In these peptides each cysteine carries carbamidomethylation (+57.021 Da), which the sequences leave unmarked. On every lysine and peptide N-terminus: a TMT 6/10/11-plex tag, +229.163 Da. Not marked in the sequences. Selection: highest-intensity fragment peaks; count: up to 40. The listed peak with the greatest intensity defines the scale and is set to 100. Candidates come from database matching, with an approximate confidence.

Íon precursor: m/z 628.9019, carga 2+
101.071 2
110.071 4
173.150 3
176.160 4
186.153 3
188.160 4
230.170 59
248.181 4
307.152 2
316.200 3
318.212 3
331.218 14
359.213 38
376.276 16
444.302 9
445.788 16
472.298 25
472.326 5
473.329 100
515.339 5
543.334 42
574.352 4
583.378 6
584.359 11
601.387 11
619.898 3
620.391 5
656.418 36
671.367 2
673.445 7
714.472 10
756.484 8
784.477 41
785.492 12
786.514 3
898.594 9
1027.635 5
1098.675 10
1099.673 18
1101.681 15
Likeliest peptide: ELALQPK
Match probability: 99%
Alternative assignments: none found
Modifications: only the fixed ones
Elemental formula: C52[13C]8H103N11[15N]2O15
Precursor error: -1.1 ppm
Share of listed intensity explained: 78%
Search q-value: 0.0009
Organism: Rattus norvegicus
Observed mass: 1255.789 Da
Stretches of unproven order: none
Peak labels:
m/z 473.329: y2
m/z 230.170: whole tag
m/z 543.334: b3
m/z 784.477: b5
m/z 359.213: b1
m/z 656.418: b4
m/z 472.298: b2
m/z 376.276: y1
m/z 331.218: a1
m/z 601.387: y3
m/z 584.359: y3-NH3
m/z 714.472: y4
m/z 444.302: a2
m/z 898.594: y6
m/z 756.484: a5
m/z 583.378: y3-H2O
m/z 620.391: p-NH3²⁺
m/z 515.339: a3
m/z 619.898: p-H2O²⁺
m/z 101.071: Imm-Q

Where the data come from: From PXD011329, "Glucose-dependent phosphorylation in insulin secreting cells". Taxonomy: Rattus norvegicus. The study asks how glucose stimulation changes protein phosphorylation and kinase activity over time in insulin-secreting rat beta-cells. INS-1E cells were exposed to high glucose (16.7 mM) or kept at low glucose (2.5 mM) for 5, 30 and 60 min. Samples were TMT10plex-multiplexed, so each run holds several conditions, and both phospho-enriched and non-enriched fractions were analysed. Conditions of this sample: strain: INS-1E; material: cell lysate; medium: Krebs-Ringer bicarbonate HEPES buffer; multiplexed conditions: high glucose 16.7 mM and low glucose 2.5 mM at 5, 30 and 60 min. Proteins were subjected to digestion with trypsin. Tandem mass spectra were obtained on LTQ Orbitrap Elite.